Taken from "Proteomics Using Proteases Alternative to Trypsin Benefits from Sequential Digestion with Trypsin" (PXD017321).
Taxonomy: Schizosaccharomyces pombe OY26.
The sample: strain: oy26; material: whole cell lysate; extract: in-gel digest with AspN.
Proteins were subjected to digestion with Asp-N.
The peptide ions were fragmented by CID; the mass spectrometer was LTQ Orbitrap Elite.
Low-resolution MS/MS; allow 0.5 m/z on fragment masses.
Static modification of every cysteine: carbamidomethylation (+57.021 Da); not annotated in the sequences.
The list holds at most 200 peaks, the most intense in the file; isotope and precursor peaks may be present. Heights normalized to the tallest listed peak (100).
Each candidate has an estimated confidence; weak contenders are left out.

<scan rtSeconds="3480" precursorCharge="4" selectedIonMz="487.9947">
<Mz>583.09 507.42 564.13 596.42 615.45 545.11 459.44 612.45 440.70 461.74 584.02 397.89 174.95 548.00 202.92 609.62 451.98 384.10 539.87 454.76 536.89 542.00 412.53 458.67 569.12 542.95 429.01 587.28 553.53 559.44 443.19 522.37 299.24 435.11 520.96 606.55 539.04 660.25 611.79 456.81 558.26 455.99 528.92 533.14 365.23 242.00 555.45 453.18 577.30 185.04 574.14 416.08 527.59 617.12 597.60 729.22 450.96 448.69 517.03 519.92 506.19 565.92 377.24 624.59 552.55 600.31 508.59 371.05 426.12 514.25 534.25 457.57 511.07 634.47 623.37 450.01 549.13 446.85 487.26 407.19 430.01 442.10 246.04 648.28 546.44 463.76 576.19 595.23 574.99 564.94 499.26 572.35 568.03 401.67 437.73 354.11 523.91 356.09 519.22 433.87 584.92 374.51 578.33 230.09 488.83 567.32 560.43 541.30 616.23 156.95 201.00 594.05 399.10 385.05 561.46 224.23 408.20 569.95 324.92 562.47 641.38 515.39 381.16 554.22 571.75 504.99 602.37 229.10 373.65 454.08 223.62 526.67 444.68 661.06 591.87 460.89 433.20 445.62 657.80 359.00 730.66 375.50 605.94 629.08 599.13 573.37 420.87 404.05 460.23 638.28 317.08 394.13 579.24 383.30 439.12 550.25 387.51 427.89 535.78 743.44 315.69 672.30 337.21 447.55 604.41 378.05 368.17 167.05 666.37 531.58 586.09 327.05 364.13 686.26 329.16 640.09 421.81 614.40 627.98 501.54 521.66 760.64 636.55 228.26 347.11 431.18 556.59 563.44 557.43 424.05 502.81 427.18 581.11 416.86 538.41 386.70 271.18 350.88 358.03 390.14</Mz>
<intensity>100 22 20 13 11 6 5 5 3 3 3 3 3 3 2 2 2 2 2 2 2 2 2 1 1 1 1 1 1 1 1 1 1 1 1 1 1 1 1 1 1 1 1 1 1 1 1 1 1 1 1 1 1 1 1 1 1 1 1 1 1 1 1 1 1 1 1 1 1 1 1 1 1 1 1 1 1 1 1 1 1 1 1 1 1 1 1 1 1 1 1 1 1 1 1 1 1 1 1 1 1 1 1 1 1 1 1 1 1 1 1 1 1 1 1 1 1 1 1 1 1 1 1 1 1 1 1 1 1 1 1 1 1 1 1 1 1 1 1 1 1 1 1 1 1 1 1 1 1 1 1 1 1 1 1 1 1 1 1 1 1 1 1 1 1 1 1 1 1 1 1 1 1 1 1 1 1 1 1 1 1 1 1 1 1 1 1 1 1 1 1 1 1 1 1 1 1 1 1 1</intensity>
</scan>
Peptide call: DSGGISIKPSQNMKEMRA, probability 99%
PTMs: none; Theoretical neutral mass: 1947.9506 Da; Precursor mass error: -0.5 ppm; Cleavages seen: 6 of 17; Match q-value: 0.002; Protein's organism: Schizosaccharomyces pombe; Order taken from the database: D1-S2, S6-K8, S10-A18
Peak labels:
y9^2: 548.00
y10^2 +P: 596.42
y10^3: 397.89
y13^3 +SIK: 507.42
y14^3 +I: 545.11
y15^3 +G: 564.13
y16^3 +G: 583.09
b2 +DS: 202.92
a2: 174.95